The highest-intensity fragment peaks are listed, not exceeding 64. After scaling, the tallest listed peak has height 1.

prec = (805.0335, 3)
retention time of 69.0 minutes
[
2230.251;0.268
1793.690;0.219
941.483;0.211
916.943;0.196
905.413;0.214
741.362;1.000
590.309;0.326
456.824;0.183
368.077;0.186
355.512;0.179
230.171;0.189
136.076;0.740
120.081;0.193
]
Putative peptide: (+229.16)-C(+57.02)FGFVTYSTSEEADAAMAAR (low)
Peak assignments: [(120.081, "Imm-F"), (136.076, "Imm-Y"), (230.171, "intact tag"), (590.309, "y6"), (741.362, "b4"), (905.413, "y9"), (941.483, "b6")]

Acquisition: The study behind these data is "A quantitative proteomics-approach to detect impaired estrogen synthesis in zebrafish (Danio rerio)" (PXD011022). Sample source (organism): Danio rerio. The sample: material: testis; time: 21 days exposure. Peptides were produced with trypsin as the protease. Recorded on Q Exactive.